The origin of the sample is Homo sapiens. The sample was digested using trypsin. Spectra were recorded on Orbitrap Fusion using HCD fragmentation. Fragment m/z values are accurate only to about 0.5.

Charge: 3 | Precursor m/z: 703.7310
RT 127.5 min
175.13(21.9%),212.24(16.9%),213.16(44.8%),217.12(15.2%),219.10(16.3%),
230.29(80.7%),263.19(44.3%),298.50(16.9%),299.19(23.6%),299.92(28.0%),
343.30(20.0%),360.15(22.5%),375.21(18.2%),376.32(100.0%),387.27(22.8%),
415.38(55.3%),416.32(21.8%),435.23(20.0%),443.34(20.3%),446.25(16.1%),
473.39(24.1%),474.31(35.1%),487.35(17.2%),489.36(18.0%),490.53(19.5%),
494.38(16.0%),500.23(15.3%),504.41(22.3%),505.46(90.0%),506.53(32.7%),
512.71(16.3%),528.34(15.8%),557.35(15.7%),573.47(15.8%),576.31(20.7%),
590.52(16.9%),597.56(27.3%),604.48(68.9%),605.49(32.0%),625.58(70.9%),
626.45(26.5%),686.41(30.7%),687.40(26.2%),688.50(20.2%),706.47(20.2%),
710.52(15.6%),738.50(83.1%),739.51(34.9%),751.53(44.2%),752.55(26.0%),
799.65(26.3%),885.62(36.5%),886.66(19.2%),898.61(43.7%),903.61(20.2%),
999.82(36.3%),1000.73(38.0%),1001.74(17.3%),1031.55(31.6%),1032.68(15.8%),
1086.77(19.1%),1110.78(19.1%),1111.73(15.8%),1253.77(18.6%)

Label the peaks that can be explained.
m/z 376.32: y1 +K(+229.16)
m/z 505.46: y2 +E
m/z 604.48: y3 +V
m/z 751.53: y4 +F
m/z 898.61: y5 +F
m/z 1110.78: y7 +PD
m/z 686.41: y9++ +FN
m/z 799.65: y11++ +II
m/z 415.38: b2 +(+229.16)-GQ
m/z 625.58: b4 +PI
m/z 738.50: b5 +I
m/z 885.62: b6 +F
m/z 500.23: b7++ +N
m/z 487.35: y2-H2O
m/z 494.38: b3-H2O
m/z 387.27: a2
m/z 710.52: a5
m/z 597.56: b9-H2O++ or a4
m/z 416.32: b2 M+1
m/z 506.53: y2 M+1
m/z 605.49: y3 M+1
m/z 626.45: b4 M+1
m/z 739.51: b5 M+1
m/z 752.55: y4 M+1
m/z 886.66: b6 M+1
m/z 1111.73: y7 M+1

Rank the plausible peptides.
(+229.16)-GQPIIFNPDFFVEK(+229.16)
Confidence in the match: 0.99
Close rivals: none in contention

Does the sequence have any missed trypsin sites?
Missed sites: 0.